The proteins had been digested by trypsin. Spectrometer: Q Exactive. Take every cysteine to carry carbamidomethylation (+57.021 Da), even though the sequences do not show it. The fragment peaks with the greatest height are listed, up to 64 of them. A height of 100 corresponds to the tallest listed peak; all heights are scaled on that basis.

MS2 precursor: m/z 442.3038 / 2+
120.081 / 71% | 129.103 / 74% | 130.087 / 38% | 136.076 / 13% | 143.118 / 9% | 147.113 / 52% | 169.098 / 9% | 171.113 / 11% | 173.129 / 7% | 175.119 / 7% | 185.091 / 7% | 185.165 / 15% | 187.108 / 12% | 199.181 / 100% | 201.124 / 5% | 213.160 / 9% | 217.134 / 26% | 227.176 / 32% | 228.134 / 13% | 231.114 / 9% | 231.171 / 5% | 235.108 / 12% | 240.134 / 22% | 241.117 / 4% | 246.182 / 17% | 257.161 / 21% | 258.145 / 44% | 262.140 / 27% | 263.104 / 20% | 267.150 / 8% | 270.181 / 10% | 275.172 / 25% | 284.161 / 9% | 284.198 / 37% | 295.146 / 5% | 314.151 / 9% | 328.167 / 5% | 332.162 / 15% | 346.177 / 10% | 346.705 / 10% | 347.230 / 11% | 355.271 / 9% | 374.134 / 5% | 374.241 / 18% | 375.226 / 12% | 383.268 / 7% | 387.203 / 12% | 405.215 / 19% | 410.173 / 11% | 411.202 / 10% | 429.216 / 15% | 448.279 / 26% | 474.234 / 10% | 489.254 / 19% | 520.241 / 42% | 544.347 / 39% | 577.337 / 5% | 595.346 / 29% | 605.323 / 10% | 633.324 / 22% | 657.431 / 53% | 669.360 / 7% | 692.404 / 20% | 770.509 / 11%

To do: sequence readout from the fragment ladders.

Neutral mass 882.593 Da (precursor m/z 442.3038, 2+).

Beginning at water plus a proton (19.018), read the y ions from the C-terminus:
y1 147.113: +128.095 = K
y2 275.172: +128.059 = Q
y3 374.241: +99.069 = V
y5 544.347: +170.106 = a gap, perhaps A + V, or G + L/I
y6 657.431: +113.084 = L/I
y7 770.509: +113.078 = L/I
From the last y ion to the intact peptide (MH+): 113.09 = L/I

Reading, N- to C-terminus: LLL[170.106]VQK (unresolved stretches are given as masses). Each L may be isoleucine.

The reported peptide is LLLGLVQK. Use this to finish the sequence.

GL weighs 170.106, for the gap of 170.106.
Calculated mass 882.590 Da; observed 882.593 Da.

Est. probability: 0.99
Ion assignments: 199.181 [a2], 129.103 [y1-H2O], 657.431 [y6], 147.113 [y1], 258.145 [y2-NH3], 544.347 [y5], 130.087 [y1-NH3], 284.198 [int. LLG], 227.176 [b2], 275.172 [y2], 257.161 [y2-H2O], 374.241 [y3], 770.509 [y7], 270.181 [int. GLV], 383.268 [int. LGLV]
Probable second peptide in the scan: KEFDLPFTTVK (3+, m/z 442.25): 246.182 [y2], 347.230 [y3], 405.215 [b3], 448.279 [y4], 520.241 [b4], 595.346 [y5], 633.324 [b5], 692.404 [y6]